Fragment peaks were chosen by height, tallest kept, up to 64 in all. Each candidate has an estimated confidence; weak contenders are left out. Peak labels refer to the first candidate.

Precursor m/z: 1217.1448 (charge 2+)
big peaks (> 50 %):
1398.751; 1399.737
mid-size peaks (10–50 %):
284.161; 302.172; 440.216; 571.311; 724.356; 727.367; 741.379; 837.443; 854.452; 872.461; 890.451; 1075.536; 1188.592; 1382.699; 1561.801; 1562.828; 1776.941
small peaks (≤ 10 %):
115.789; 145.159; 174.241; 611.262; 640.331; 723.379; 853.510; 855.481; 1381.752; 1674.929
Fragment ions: 727.367 is y6+, 890.451 is y7+, 1075.536 is y9+, 1188.592 is y10+, 1398.751 is y12+, 1561.801 is y13+, 302.172 is b3+, 872.461 is b8+, 284.161 is b3-H2O+, 640.331 is b6-H2O+, 741.379 is b7-H2O+, 854.452 is b8-H2O+
Putative peptide: STLINETLYPILNAYYFNGVK, probability 90%
Theoretical neutral mass: 2432.2628 Da
Error: +5.0 ppm
Bond coverage: 7 of 20
Protein: UvrABC system protein A (Celly_2782, F0RB22)
Location: 650-670
Species: Cellulophaga lytica
Measured neutral mass: 2432.275 Da

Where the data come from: The study covers Cellulophaga lytica and Pseudosulfitobacter pseudonitzschiae. Recorded for this sample: material: cells from agar colonies; medium: RMAR agar (1.2% agar). Protease for the digest: trypsin. Setup: Orbitrap Exploris 480, HCD.